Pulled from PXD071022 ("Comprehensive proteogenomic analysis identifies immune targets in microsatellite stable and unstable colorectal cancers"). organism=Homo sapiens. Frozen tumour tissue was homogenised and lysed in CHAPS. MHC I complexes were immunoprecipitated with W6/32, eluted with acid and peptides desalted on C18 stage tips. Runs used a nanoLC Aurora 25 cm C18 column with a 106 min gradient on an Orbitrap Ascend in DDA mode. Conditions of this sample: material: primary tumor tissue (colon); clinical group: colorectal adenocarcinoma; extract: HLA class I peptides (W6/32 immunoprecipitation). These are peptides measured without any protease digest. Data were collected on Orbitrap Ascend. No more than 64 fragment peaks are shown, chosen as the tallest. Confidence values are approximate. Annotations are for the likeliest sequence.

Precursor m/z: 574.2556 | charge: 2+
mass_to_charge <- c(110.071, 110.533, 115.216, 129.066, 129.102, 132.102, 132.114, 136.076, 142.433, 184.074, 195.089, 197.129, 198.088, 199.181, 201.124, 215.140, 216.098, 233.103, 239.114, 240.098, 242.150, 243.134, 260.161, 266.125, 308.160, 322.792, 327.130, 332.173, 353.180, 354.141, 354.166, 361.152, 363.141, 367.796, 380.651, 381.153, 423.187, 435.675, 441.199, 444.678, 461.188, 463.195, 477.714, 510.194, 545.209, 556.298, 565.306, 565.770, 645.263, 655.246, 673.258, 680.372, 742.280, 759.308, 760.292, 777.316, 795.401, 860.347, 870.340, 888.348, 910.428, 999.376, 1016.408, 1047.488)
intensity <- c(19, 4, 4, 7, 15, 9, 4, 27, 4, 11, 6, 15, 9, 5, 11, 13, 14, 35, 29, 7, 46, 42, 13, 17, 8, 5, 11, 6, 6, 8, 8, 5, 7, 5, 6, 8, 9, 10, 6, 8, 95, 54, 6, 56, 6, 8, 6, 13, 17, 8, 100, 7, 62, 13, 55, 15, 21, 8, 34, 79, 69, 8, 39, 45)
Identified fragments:
  132.102 y1
  260.161 y2
  266.125 b2
  381.153 b3
  510.194 b4
  673.258 b5
  760.292 b6
  380.651 b6^2
  888.348 b7
  444.678 b7^2
  1016.408 b8
  242.150 y2-H2O
  243.134 y2-NH3
  363.141 b3-H2O
  655.246 b5-H2O
  742.280 b6-H2O
  870.340 b7-H2O
  435.675 b7-H2O^2
  999.376 b8-NH3
  645.263 a5
  198.088 int. SQ-H2O
  216.098 int. SQ
  110.071 imm. H
  136.076 imm. Y
Shortlist:
* HQDEYSQQI (confidence 0.99)
Monoisotopic mass: 1146.4942 Da
Precursor error: +2.2 ppm
Share of listed intensity explained: 53%
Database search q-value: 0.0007
Protein: Laminin subunit beta-2 (LAMB2, P55268)
Protein's organism: Homo sapiens
Neutral mass: 1146.497 Da